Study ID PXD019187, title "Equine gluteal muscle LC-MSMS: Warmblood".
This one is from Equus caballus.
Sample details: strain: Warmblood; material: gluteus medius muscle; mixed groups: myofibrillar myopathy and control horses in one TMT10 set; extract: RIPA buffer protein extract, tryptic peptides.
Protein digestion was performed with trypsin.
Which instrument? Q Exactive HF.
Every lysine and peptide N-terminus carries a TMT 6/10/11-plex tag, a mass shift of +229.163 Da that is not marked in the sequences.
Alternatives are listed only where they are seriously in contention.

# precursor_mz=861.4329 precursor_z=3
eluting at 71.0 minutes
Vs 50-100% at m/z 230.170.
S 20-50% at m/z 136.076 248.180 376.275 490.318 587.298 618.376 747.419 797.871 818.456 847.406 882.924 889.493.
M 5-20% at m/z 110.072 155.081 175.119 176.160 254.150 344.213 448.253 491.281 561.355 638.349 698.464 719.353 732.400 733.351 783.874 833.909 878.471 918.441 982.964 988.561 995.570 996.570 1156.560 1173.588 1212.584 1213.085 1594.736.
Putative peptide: NFFTRYDYEEVAAEGANK 99%
Formula: C111[13C]8H174N26[15N]2O36 | Calculated monoisotopic mass: 2581.2855 Da | Taxon: Equus caballus
Explained peaks: {"230.170": "cleaved tag", "587.298": "b7++", "618.376": "y4", "797.871": "b10++", "376.275": "y1", "818.456": "y6", "747.419": "y5", "889.493": "y7", "490.318": "y2", "136.076": "immonium Y", "847.406": "b11++", "882.924": "b12++", "733.351": "b9++", "1156.560": "b7-NH3", "344.213": "b1", "561.355": "y3", "982.964": "b14++", "1594.736": "b10", "918.441": "b13++", "988.561": "y8", "1173.588": "b7", "878.471": "b5-NH3", "638.349": "b3", "491.281": "b2", "448.253": "b5++"}